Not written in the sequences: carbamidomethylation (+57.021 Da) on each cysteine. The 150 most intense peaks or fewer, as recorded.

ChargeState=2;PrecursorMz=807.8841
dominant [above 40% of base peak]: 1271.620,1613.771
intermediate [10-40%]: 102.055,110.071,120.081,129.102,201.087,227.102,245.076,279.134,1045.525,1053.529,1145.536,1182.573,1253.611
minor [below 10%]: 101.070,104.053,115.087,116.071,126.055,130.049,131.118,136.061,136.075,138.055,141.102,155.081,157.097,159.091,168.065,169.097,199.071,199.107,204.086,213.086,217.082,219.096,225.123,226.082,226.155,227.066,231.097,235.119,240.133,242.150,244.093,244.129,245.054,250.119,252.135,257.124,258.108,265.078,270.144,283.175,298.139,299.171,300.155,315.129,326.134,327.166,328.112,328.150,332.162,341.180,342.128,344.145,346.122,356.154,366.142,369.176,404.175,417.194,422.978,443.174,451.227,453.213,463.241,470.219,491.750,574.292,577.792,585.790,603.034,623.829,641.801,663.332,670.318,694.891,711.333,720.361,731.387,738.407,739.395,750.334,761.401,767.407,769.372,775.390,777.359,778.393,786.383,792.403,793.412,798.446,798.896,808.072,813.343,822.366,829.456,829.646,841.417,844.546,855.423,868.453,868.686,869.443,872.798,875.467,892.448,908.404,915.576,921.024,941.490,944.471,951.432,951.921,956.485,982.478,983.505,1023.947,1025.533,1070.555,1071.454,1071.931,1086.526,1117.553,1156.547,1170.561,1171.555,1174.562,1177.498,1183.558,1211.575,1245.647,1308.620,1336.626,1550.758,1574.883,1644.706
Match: EDVPETDARVVGGAEA
Confidence: high, 99%
Calculated monoisotopic mass: 1613.7533 Da
Precursor error: +0.2 ppm
Bond coverage: 8 of 15
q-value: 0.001
Precursor neutral mass: 1613.754 Da
Fragment assignments:
219.096 y2
404.175 y5
829.456 y9
944.471 y10
1045.525 y11
1174.562 y12
1271.620 y13
245.076 b2
344.145 b3
1211.575 b11
201.087 y2-H2O
1156.547 y12-H2O
1253.611 y13-H2O
227.066 b2-H2O
326.134 b3-H2O
1308.620 b13-NH3
102.055 a1
217.082 a2
258.108 internal GAE
315.129 internal GGAE
328.112 internal ETD-H2O
328.150 internal PET
346.122 internal ETD
443.174 internal PETD
670.318 internal PETDAR

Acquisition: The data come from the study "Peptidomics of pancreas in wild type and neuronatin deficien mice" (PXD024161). The sample under study is from Mus musculus. Proteolytic digestion was not part of the sample preparation. Instrument used: Q Exactive.